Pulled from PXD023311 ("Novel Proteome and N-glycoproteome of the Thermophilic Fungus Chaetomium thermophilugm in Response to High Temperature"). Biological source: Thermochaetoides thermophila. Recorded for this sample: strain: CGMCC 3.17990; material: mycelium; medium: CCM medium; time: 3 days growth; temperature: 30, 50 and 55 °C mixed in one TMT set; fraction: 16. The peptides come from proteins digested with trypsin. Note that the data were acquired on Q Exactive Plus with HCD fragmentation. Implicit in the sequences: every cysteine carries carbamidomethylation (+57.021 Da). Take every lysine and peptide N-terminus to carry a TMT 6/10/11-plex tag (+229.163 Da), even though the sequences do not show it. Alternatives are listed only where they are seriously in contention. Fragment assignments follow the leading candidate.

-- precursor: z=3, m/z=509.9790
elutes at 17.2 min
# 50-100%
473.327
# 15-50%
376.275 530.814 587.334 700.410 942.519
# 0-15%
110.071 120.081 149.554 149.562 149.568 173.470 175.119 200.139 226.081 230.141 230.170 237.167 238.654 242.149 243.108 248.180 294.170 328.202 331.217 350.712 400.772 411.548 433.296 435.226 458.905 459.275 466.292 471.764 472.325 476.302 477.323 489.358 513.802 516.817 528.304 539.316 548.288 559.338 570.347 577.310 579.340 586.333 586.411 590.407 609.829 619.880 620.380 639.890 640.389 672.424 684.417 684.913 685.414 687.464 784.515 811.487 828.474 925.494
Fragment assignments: 230.17 whole tag; 237.17 y2++; 242.15 internal QL; 243.11 internal QN; 331.22 b1; 376.28 y1; 459.28 b2; 473.33 y2; 559.34 a3; 586.41 y3; 587.33 b3; 672.42 a4; 700.41 b4; 811.49 y5-NH3; 828.47 b5; 925.49 b6-NH3; 942.52 b6
ID: TQQLQNLPK (high)
Modified residues: only the fixed ones; Elemental formula: C62[13C]8H120N16[15N]2O19; Protein: Cyclin-like domain-containing protein (CTHT_0038670, G0S8N0); Residues: 133-141; Order taken from the database: none